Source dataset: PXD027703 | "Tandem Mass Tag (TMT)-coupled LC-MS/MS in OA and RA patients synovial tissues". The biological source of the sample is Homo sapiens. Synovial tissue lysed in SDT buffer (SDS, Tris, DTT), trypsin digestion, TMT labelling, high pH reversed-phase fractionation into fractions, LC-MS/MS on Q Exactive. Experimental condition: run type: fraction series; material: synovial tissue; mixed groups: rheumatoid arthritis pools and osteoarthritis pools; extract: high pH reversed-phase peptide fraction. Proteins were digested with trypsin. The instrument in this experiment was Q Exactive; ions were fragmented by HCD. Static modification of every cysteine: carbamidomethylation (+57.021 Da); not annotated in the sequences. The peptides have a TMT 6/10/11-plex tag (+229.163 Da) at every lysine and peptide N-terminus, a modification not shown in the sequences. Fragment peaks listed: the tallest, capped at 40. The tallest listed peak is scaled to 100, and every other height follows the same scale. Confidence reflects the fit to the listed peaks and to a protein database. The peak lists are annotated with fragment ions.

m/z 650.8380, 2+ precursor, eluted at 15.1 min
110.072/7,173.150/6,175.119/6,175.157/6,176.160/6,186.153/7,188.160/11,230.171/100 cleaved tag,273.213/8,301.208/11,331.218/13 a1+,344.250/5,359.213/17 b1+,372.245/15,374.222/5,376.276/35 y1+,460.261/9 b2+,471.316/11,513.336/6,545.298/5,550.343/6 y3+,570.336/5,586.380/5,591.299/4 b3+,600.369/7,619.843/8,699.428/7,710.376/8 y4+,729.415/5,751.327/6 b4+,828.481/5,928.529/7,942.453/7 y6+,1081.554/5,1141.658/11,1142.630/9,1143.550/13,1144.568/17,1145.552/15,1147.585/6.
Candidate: ETMCSSK (secure)
Mods: only the fixed ones
Molecular formula: C47[13C]8H95N11[15N]2O18S2
Monoisotopic mass: 1299.6569 Da
Share of listed intensity explained: 46%
Stretches of unproven order: none
Likely also present: AAVVESHK (2+, m/z 649.90): b2+ 372.245, b3+ 471.316, y2+ 513.336, y3+ 600.369, b5+ 699.428, y4+ 729.415, y5+ 828.481